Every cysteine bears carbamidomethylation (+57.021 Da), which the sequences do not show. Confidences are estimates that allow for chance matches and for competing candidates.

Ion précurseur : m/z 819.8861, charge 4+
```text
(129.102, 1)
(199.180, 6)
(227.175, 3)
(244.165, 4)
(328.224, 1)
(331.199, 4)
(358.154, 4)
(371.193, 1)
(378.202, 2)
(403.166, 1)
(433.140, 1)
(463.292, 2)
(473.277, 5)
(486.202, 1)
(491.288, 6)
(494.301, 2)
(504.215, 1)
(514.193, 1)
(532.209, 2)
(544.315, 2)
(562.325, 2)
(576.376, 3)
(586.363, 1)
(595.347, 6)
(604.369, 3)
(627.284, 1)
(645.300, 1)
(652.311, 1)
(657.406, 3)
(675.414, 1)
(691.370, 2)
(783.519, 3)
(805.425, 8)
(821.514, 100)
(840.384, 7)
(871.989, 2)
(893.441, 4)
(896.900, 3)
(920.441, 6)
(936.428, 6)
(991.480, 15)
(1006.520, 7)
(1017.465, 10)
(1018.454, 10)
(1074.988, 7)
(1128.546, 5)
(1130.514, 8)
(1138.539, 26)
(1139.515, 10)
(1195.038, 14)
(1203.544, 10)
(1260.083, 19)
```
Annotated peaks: 244.165 y2, 331.199 y3, 691.370 y7, 805.425 y8, 920.441 y9, 991.480 y10, 1138.539 y11, 896.900 y16^2, 1018.454 y18^2, 1074.988 y19^2, 1139.515 y20^2, 1203.544 y21^2, 1260.083 y22^2, 840.384 y22^3, 1017.465 y27^3, 227.175 b2, 1128.546 b10, 129.102 y1-H2O, 1130.514 y20-H2O^2, 1195.038 y21-NH3^2, 199.180 a2, 328.224 a3, 371.193 LQE internal, 403.166 DMGV internal, 433.140 EDMG internal
Peptide: ILEDMGVLQELKDNNECHFADNGGFVSPK - very strong, 99%
PTMs: only the fixed ones | Monoisotopic mass: 3275.5227 Da | Mass error: -2.3 ppm | Share of listed intensity explained: 51%

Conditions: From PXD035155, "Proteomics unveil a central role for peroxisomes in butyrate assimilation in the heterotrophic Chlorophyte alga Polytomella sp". The material is from Polytomella sp. SAG 198.80. Sample details: strain: SAG 198.80; material: cells; medium: HBP medium with butyrate (1 gC/L); time: exponential growth phase. Digestion of the proteins employed trypsin. Measured on Q Exactive HF.